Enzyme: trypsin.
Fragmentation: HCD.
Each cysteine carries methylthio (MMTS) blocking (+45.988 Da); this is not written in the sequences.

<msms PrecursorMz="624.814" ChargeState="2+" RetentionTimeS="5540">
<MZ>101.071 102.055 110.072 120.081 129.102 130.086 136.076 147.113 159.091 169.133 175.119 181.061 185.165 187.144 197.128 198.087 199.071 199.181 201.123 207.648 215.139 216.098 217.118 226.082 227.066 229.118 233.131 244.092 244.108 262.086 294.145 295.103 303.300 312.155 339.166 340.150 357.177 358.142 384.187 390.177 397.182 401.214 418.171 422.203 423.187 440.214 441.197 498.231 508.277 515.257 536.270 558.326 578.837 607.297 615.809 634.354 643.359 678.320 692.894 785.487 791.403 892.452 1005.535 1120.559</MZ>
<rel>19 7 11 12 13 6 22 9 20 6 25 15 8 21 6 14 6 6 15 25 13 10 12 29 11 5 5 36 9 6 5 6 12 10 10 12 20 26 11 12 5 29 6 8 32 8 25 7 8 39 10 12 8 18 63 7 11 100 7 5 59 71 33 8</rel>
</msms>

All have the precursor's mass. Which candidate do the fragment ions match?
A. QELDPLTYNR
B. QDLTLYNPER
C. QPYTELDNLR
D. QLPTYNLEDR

B fits best.

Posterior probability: 99%
Fragment annotation: 175.119 -> y1, 401.214 -> y3, 515.257 -> y4, 678.320 -> y5, 791.403 -> y6, 892.452 -> y7, 1005.535 -> y8, 1120.559 -> y9, 244.092 -> b2, 357.177 -> b3, 384.187 -> y3-17, 498.231 -> y4-17, 226.082 -> b2-18, 227.066 -> b2-17, 339.166 -> b3-18, 340.150 -> b3-17, 440.214 -> b4-18, 441.197 -> b4-17, 101.071 -> a1, 216.098 -> a2, 615.809 -> p-18^2+, 187.144 -> internal LT-28, 197.128 -> internal LT-18, 201.123 -> internal DL-28, 215.139 -> internal LT, 229.118 -> internal DL, 102.055 -> immonium E, 136.076 -> immonium Y